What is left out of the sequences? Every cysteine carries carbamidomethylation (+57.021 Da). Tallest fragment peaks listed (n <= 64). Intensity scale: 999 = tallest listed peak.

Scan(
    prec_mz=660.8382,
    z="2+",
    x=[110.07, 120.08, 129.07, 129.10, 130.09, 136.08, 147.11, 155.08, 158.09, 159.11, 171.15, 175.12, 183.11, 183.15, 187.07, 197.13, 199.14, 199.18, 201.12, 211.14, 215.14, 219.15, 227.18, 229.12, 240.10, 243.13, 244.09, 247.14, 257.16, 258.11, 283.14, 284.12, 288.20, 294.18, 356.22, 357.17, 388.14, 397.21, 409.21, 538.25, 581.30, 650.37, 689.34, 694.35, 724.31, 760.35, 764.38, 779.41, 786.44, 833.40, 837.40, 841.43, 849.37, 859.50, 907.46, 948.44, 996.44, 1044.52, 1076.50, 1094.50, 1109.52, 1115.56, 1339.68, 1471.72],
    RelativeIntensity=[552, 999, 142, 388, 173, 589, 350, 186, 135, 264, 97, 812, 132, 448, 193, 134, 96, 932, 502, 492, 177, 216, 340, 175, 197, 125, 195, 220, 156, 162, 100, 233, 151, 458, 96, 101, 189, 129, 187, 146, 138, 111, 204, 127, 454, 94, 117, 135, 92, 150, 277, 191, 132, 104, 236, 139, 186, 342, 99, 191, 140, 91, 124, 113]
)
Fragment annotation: {"120.08": "F immonium", "129.10": "y1-H2O", "130.09": "y1-NH3", "147.11": "y1", "199.18": "a2", "227.18": "b2", "294.18": "y2", "356.22": "b3", "409.21": "y3", "538.25": "y4", "724.31": "y6", "837.40": "y7", "948.44": "y8-NH3", "1076.50": "y9-H2O", "1094.50": "y9"}
Peptide: LLEQLGEEDFK
Posterior probability: 0.99
Elemental formula: C59H93N13O21
Mass error: +0.7 ppm
Matched intensity: 34%
Order not fixed by the main ion series: G6-E7

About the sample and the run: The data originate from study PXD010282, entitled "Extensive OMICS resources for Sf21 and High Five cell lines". The study's record names Spodoptera frugiperda and Trichoplusia ni. Experimental condition: strain: Sf21; material: cells; extract: tryptic peptides, high pH reversed-phase prefractionated; method: MaxQuant Andromeda peak list, HCD FTMS. The digesting enzyme was trypsin. Peaks come from MaxQuant's processed lists, in which most multiply charged fragments are given as 1+.